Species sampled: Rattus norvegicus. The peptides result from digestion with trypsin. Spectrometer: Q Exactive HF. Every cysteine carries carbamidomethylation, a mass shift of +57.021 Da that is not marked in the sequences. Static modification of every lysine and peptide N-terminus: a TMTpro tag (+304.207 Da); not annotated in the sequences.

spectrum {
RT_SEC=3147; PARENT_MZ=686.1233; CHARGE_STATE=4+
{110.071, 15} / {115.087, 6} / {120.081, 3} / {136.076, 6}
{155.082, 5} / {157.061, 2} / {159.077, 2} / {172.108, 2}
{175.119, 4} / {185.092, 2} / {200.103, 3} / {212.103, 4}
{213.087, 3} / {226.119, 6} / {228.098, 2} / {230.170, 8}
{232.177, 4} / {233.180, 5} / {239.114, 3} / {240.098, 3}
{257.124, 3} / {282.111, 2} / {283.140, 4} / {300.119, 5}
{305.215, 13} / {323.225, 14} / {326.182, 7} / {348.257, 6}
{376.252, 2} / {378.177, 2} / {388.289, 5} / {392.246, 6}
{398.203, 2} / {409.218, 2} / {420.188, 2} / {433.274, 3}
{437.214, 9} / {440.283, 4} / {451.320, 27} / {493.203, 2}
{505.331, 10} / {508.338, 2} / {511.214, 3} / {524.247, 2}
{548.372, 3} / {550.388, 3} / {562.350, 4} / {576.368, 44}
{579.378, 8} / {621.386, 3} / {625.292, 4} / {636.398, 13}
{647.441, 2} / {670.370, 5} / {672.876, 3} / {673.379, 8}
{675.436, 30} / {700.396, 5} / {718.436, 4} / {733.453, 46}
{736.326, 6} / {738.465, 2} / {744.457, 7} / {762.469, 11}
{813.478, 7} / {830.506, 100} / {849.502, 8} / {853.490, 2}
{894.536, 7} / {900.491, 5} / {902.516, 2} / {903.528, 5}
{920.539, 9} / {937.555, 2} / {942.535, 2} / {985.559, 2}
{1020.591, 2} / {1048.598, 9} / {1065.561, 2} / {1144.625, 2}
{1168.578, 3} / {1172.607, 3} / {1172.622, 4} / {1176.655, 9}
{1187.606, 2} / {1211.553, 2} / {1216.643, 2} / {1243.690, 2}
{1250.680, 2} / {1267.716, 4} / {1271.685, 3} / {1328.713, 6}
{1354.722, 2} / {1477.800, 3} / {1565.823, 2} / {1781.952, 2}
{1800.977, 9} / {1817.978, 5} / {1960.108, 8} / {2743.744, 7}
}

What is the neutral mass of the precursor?
Using (m/z − 1.00728) × 4, the mass is 2740.464 Da.

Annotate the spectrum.
830.506 = y5 | 733.453 = y4 | 576.368 = b3 | 675.436 = b4 | 451.320 = y1 | 636.398 = y3 | 305.215 = intact tag | 762.469 = b5 | 505.331 = b2 | 1176.655 = b9 | 920.539 = b7 | 437.214 = internal-PGGPQ | 1048.598 = b8 | 849.502 = b6 | 579.378 = y2 | 813.478 = y5-NH3 | 744.457 = b5-H2O | 226.119 = internal-QP | 392.246 = b1 | 155.082 = internal-PG | 300.119 = internal-PDS | 212.103 = internal-PGG | 283.140 = internal-GPQ | 562.350 = y2-NH3 | 200.103 = internal-AQ | 511.214 = internal-PDSPGG | 257.124 = internal-QQ | 548.372 = a3 | 213.087 = internal-PD | 172.108 = internal-AQ-CO | 159.077 = internal-SA | 647.441 = a4 | 185.092 = internal-SP | 1565.823 = y13

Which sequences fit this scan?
{"SLAVSSAQQPDSPGGPQPPGQK": "99%"}

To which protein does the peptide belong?
Intracellular hyaluronan-binding protein 4 (Habp4, A1L1K8), residues 97 to 118.